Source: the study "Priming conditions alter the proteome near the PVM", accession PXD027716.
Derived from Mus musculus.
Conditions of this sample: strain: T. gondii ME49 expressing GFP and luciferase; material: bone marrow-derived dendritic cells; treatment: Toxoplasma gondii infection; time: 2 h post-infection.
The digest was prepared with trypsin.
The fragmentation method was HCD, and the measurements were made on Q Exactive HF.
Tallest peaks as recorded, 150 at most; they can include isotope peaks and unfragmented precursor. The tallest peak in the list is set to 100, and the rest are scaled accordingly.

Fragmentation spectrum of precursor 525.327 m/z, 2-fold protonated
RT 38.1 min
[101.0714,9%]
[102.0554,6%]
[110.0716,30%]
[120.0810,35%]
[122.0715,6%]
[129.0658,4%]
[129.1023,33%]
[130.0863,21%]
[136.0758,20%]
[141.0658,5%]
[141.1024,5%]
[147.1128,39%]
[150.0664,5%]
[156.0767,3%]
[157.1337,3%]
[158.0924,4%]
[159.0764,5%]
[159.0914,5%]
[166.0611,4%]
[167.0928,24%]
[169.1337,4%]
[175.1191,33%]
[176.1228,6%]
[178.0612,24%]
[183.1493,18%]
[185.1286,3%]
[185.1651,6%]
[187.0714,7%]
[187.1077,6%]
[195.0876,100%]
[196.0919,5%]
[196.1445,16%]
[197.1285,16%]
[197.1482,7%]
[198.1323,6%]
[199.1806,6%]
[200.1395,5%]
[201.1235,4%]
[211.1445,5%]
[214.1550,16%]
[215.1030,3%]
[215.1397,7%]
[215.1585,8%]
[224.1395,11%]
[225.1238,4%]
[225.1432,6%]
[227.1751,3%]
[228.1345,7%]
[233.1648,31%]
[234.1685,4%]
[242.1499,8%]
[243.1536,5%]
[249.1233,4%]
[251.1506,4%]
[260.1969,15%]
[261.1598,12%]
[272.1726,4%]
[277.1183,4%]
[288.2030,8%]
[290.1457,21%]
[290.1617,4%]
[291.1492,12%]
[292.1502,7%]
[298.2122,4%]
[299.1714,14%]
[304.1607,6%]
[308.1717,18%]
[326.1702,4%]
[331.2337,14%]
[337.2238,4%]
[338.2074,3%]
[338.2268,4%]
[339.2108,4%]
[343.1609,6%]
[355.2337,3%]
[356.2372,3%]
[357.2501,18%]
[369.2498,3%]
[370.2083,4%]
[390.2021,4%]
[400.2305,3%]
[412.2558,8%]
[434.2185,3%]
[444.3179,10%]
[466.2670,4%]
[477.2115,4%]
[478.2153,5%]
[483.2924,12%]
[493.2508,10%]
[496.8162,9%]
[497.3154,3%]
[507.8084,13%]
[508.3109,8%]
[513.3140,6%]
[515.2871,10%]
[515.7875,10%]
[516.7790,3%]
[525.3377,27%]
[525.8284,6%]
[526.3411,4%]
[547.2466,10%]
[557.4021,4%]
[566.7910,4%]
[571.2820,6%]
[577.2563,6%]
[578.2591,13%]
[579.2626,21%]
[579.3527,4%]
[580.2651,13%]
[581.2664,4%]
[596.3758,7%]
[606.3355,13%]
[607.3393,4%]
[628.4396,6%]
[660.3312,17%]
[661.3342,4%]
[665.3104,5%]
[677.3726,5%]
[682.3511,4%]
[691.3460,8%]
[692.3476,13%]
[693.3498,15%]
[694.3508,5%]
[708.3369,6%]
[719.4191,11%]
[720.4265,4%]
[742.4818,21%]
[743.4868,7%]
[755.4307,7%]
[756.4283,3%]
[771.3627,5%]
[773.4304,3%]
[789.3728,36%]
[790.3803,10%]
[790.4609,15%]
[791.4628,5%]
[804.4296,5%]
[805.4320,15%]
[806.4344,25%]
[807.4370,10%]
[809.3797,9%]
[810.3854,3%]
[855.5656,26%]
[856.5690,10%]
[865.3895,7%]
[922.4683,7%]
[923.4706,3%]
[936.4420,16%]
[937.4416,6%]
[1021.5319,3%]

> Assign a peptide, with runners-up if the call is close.
GHLNAILAIK, high

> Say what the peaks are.
| m/z | ion |
|---|---|
| 110.0716 | imm H |
| 129.1023 | y1-H2O |
| 130.0863 | y1-NH3 |
| 147.1128 | y1 |
| 167.0928 | a2 |
| 195.0876 | b2 |
| 196.0919 | b2 iso1 |
| 260.1969 | y2 |
| 290.1617 | b3-H2O |
| 298.2122 | int(AIL) |
| 299.1714 | int(LNA) |
| 308.1717 | b3 |
| 331.2337 | y3 |
| 369.2498 | int(AILA) |
| 412.2558 | int(LNAI) |
| 444.3179 | y4 |
| 493.2508 | b5 |
| 496.8162 | y9(2+) |
| 497.3154 | y9(2+) iso1 |
| 557.4021 | y5 |
| 606.3355 | b6 |
| 607.3393 | b6 iso1 |
| 628.4396 | y6 |
| 719.4191 | b7 |
| 720.4265 | b7 iso1 |
| 742.4818 | y7 |
| 743.4868 | y7 iso1 |
| 773.4304 | b8-NH3 |
| 790.4609 | b8 |
| 791.4628 | b8 iso1 |
| 855.5656 | y8 |
| 856.5690 | y8 iso1 |

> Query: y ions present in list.
y1, y2, y3, y4, y5, y6, y7, y8 and y9.